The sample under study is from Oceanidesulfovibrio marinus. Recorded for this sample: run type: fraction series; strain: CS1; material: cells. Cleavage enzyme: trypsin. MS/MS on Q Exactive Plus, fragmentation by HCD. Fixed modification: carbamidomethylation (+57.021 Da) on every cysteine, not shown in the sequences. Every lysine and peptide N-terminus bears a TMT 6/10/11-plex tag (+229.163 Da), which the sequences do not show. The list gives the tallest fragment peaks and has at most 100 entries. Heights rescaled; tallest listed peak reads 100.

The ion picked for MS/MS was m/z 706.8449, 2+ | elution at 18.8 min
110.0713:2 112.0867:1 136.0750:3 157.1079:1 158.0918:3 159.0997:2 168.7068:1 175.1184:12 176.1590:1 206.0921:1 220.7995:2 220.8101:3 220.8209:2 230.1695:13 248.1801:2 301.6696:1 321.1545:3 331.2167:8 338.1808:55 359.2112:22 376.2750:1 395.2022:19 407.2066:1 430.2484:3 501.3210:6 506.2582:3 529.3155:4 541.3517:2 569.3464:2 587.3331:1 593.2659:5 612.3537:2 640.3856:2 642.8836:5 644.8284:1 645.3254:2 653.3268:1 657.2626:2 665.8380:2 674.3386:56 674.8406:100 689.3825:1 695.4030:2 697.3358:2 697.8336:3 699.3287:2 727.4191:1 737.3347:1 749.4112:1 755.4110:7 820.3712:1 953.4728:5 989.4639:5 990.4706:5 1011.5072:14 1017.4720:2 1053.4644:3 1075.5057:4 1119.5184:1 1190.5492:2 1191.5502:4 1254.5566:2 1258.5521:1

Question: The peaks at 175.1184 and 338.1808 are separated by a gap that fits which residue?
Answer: Measured gap 163.0624 versus residue mass 163.0633: a match to tyrosine (Y).

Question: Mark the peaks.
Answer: y1 +R = 175.1184, y2 +Y = 338.1808, y5 +HFD = 737.3347, b1 +E = 359.2112, b2 +A = 430.2484, b3 +V = 529.3155, b5++ +M(ox)H = 407.2066, b7 +FD = 1075.5057, y1-H2O = 157.1079, y1-NH3 = 158.0918, y2-NH3 = 321.1545, y6-CH4SO = 820.3712, y8-CH4SO = 990.4706, b4-CH4SO = 612.3537, b5-CH4SO = 749.4112, b7-CH4SO = 1011.5072, a1 = 331.2167, a3 = 501.3210, parent-CH4SO++ = 674.8406, parent-H2O++ = 697.8336, Imm-H = 110.0713, Imm-R-NH3 = 112.0867, Imm-Y = 136.0750, tag ion = 230.1695

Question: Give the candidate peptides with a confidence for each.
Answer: EAVM(ox)HFDYR
Est. probability: 99%
Also possible: nothing close